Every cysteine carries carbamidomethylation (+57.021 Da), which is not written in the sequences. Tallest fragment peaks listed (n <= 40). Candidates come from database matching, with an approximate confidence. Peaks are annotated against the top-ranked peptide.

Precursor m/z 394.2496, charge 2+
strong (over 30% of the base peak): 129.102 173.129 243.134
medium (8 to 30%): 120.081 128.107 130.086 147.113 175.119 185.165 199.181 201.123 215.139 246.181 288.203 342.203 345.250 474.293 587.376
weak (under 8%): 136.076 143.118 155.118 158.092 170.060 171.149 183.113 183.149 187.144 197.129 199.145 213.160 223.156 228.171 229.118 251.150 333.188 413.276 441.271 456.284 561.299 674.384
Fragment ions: y1 +K = 147.11, y2 +V = 246.18, y3 +V = 345.25, y4 +E = 474.29, y5 +I = 587.38, b2 +TV = 201.12, y1-18 = 129.10, y1-17 = 130.09, y2-18 = 228.17, y4-18 = 456.28, b2-18 = 183.11, a2 = 173.13, internal-VV-28 = 171.15, internal-VI-28 = 185.17, internal-VV = 199.15, internal-VI = 213.16, internal-IE-28 = 215.14, internal-EV = 229.12, internal-IE = 243.13, internal-VIE = 342.20, internal-VIEV = 441.27
Possible peptides:
1. TVIEVVK [0.99]
Elemental formula: C36H66N8O11
Precursor error: -0.6 ppm
Bond coverage: 5 of 6
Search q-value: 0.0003
From protein: Methyl-accepting chemotaxis domain protein (TDE_0169, Q73RC1)
Position in protein: 492-498
Protein's organism: Treponema denticola
Observed mass: 786.485 Da

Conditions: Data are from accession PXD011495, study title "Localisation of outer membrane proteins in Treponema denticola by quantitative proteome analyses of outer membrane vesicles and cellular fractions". The sample originates from Treponema denticola ATCC 35405. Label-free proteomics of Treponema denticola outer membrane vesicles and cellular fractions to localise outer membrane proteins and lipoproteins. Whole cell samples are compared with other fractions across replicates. Conditions of this sample: strain: ATCC 35405. The protease used was trypsin. Instrument of acquisition: Q Exactive.